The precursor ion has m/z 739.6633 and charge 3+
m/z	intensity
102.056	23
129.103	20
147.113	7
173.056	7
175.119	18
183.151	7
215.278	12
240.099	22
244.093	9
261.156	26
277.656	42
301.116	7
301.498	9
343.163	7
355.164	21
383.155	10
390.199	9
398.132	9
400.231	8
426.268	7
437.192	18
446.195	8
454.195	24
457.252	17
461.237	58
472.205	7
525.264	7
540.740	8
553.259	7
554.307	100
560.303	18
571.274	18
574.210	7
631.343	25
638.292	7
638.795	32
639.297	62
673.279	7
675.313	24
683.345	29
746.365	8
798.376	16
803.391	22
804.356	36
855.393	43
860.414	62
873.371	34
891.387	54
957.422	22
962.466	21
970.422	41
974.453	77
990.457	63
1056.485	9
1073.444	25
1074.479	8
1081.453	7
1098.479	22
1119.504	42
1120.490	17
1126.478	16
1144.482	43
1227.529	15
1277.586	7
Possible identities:
1. [+26.0157]-VREDYDSVEQDGDEPGPQR | 75%
2. anything else | 25%
Precursor neutral mass: 2215.968 Da
Ions assigned: 554.307 is y5, 990.457 is b8, 891.387 is b7, 855.393 is y8, 277.656 is y5++, 1119.504 is b9, 970.422 is y9, 804.356 is b6, 873.371 is b7-H2O, 683.345 is y6, 102.056 is imm E, 1098.479 is y10, 962.466 is a8, 437.192 is b7-H2O++, 175.119 is y1, 457.252 is y4, 798.376 is y7, 1227.529 is y11, 244.093 is QD internal, 400.231 is y3, 446.195 is b7++, 540.740 is y10-H2O++, 472.205 is VEQD internal, 673.279 is b11-NH3++, 173.056 is DG internal, 1081.453 is y10-NH3, 301.116 is QDG internal

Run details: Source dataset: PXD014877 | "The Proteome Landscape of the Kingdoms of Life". The sample: organism: Gallus gallus; fraction: high-pH fraction 7. Digestion of the proteins employed trypsin. How were the spectra acquired? On Q Exactive, using HCD.